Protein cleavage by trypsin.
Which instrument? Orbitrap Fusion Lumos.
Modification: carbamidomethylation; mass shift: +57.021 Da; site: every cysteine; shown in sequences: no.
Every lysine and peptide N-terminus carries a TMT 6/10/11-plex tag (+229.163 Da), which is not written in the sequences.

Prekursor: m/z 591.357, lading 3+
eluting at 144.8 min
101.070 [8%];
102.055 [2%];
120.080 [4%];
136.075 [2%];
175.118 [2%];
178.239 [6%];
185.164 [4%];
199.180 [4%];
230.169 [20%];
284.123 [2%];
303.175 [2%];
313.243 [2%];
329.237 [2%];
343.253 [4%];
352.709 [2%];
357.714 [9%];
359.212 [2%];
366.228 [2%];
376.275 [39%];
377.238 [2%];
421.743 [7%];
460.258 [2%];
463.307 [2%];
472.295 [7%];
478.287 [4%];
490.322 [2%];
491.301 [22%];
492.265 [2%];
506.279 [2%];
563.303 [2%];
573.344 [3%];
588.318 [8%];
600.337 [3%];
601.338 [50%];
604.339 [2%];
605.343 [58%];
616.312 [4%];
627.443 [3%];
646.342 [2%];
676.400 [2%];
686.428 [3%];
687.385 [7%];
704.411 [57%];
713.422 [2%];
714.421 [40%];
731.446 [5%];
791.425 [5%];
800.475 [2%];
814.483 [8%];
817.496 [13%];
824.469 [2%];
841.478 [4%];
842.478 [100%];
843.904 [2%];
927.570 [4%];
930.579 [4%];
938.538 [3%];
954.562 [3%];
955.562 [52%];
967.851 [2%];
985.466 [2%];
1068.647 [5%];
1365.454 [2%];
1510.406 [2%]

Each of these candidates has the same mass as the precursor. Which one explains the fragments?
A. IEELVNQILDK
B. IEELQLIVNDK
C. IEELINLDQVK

Best fit: B
A count of matched b and y ions gives 6 for A, 15 for B and 5 for C.

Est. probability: 99%
Annotated peaks: 101.070 = immonium Q, 102.055 = immonium E, 230.169 = tag ion, 303.175 = y3²⁺, 343.253 = b1, 352.709 = y4²⁺, 376.275 = y1, 472.295 = b2, 491.301 = y2, 573.344 = a3, 588.318 = y3-NH3, 601.338 = b3, 605.343 = y3, 686.428 = a4, 687.385 = y4-NH3, 704.411 = y4, 714.421 = b4, 800.475 = y5-NH3, 814.483 = a5, 817.496 = y5, 824.469 = b5-H2O, 842.478 = b5, 927.570 = a6, 930.579 = y6, 938.538 = b6-NH3, 955.562 = b6, 1068.647 = b7